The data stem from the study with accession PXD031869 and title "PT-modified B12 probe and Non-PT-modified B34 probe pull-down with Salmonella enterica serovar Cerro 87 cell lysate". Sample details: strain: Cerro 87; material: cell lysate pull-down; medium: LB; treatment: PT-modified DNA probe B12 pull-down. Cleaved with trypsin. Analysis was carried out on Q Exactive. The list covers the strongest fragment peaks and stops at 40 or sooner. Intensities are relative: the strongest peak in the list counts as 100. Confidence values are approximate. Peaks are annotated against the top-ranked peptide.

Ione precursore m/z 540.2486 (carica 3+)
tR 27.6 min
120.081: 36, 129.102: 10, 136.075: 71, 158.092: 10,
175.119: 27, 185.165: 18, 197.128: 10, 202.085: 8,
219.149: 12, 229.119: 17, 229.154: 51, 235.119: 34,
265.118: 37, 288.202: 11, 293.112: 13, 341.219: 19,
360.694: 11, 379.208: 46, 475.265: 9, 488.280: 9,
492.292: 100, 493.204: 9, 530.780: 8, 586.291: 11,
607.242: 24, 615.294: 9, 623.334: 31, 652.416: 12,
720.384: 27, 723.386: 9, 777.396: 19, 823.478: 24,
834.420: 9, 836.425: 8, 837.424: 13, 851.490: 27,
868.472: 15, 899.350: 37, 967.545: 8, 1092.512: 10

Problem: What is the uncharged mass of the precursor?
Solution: Subtract 1.00728 from the m/z and multiply the result by 3: 1617.724 Da.

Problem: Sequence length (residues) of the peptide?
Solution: 13 residues.

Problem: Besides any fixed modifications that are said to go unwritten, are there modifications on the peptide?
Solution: No, none.

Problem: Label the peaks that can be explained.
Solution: 492.292 = y4, 136.075 = imm Y, 379.208 = y3, 899.350 = b7, 265.118 = a2, 120.081 = imm F, 235.119 = PH internal, 623.334 = y5, 175.119 = y1, 720.384 = y6, 607.242 = PHEEN internal, 293.112 = b2, 360.694 = y6++, 158.092 = y1-NH3, 1092.512 = y9, 475.265 = y4-NH3, 493.204 = EPHE internal, 834.420 = y7, 615.294 = y10++

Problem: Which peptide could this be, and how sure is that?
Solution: YEPHEENPMLGFR
Estimated probability: 0.99
Not ruled out: nothing close